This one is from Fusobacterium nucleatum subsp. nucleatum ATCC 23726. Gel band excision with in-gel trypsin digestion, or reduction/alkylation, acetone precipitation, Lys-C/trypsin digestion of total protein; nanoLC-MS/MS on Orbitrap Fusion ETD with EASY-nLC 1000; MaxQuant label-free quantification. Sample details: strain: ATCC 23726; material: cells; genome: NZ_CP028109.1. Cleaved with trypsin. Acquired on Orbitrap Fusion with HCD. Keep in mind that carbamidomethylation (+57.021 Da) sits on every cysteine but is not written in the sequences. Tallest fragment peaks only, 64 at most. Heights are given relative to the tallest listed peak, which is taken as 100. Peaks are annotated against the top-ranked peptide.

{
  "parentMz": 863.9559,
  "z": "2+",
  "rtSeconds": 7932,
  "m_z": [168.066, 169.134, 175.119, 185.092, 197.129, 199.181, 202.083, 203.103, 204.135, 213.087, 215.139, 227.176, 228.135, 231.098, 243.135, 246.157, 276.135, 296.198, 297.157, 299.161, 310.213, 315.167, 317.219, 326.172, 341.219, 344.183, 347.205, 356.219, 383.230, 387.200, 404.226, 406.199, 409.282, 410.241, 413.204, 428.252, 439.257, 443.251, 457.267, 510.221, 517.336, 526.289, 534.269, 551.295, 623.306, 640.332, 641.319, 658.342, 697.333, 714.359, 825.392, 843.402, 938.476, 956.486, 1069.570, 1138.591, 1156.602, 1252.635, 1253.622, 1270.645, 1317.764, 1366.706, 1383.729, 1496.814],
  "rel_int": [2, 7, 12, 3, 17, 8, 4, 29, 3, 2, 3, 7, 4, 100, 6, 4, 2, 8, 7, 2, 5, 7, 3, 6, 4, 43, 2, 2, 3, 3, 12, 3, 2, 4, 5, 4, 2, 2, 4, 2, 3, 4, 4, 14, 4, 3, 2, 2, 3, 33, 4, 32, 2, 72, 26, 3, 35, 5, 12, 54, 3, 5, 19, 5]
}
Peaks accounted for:
ion	m/z
y1+ +R	175.119
y2+ +A	246.157
y3+ +T	347.205
y4+ +G	404.226
y5+ +F	551.295
y6+ +Y	714.359
y7+ +E	843.402
y8+ +L	956.486
y9+ +I	1069.570
y10+ +S	1156.602
y11+ +N	1270.645
y12+ +L	1383.729
y13+ +L	1496.814
b2+ +TE	231.098
b3+ +L	344.183
b4+ +L	457.267
b6+ +NS	658.342
y4-NH3+	387.200
y5-NH3+	534.269
y6-NH3+	697.333
y7-H2O+	825.392
y8-H2O+	938.476
y9-H2O++	526.289
y10-H2O+	1138.591
y11-H2O+	1252.635
y11-NH3+	1253.622
y12-NH3+	1366.706
b2-H2O+	213.087
b3-H2O+	326.172
b4-H2O+	439.257
b6-H2O+	640.332
b6-NH3+	641.319
a2+	203.103
int. LL-CO	199.181
int. NS	202.083
int. EL-CO	215.139
int. LL	227.176
int. LN	228.135
int. EL	243.135
int. LNS-H2O	297.157
int. LNS	315.167
int. LLN	341.219
int. ELL	356.219
int. LEY	406.199
int. LLNS	428.252
int. SILE	443.251
Interpretation: TELLNSILEYFGTAR [almost certain, 99%]
PTMs: none
Chemical formula: C78H123N19O25
Calculated mass: 1725.8938 Da
Error: +2.0 ppm
Intensity explained: 89%
Protein match: Tryptophan--tRNA ligase (trpS, Q8RGA3)
Probably mixed in: VPVITGSITELVTVLGK (2+, m/z 863.52): b2+ 197.129, y2+ 204.135, b3+ 296.198, y3+ 317.219, b4+ 409.282, y5+ 517.336, y13+ 1317.764